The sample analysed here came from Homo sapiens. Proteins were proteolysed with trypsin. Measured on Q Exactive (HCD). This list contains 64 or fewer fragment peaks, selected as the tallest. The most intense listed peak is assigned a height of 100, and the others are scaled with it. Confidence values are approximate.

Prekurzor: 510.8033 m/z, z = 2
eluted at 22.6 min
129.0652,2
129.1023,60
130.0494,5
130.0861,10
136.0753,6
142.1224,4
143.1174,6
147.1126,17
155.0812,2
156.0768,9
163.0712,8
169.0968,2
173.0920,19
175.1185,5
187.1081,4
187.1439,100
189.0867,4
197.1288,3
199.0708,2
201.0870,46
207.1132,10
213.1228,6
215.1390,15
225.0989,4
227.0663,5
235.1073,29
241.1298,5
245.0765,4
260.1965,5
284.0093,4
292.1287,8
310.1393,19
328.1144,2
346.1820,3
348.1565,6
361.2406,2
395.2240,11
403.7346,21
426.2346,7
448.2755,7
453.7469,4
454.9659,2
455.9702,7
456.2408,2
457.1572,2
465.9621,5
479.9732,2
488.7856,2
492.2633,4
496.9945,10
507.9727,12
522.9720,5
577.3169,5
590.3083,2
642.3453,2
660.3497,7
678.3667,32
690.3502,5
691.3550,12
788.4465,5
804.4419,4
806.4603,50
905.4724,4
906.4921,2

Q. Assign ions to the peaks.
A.
187.1439,a2
129.1023,y1-H2O
806.4603,y7
678.3667,y6
403.7346,y7(2+)
147.1126,y1
215.1390,b2
395.2240,y7-NH3(2+)
130.0861,y1-NH3
660.3497,b6
448.2755,y4
577.3169,y5
788.4465,y7-H2O
260.1965,y2
189.0867,ST internal
197.1288,b2-H2O
642.3453,b6-H2O
361.2406,y3

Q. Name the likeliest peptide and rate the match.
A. TIKTESTLK (very high)